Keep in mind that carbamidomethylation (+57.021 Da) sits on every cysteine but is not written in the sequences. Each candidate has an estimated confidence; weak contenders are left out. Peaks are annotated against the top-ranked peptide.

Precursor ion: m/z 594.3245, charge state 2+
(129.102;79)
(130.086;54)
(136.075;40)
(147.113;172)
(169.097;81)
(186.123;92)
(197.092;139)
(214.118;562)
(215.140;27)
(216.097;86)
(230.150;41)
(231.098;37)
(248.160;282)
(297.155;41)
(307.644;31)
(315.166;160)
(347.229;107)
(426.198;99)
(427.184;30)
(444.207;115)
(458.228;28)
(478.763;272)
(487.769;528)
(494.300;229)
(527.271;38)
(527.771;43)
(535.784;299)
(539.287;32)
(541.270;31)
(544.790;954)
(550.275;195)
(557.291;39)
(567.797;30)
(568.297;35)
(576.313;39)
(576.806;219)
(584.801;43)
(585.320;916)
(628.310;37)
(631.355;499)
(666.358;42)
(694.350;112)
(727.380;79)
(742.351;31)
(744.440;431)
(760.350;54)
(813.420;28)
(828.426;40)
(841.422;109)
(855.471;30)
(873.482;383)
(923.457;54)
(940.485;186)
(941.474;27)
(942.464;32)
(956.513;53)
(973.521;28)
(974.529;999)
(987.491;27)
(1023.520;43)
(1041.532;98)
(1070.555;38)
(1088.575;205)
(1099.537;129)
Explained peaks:
y1: 147.113
y2: 248.160
y3: 347.229
y4: 494.300
y5: 631.355
y6: 744.440
y7: 873.482
y8: 974.529
y8^2+: 487.769
y9: 1088.575
y9^2+: 544.790
b2: 214.118
b3: 315.166
b4: 444.207
b5: 557.291
b6: 694.350
b7: 841.422
b8: 940.485
b9: 1041.532
y1-18: 129.102
y1-17: 130.086
y2-18: 230.150
y7-18: 855.471
y8-18: 956.513
y8-18^2+: 478.763
y9-18: 1070.555
y9-18^2+: 535.784
b2-17: 197.092
b3-18: 297.155
b4-18: 426.198
b4-17: 427.184
b5-18: 539.287
b8-17: 923.457
b9-18: 1023.520
a2: 186.123
a6: 666.358
a7: 813.420
parent-18^2+: 585.320
NT internal: 216.097
TE internal: 231.098
Possible peptides:
  VNTEIHFVTK (firm, 99%)
Modifications: none | Elemental formula: C54H86N14O16 | Monoisotopic mass: 1186.6346 Da | Mass error: -0.1 ppm | Share of listed intensity explained: 86% | Bonds covered: 9 of 9 | Observed mass: 1186.634 Da

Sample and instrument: Conditions of this sample: run type: standard. Fragmentation method: HCD. Origin: chemical peptide synthesis.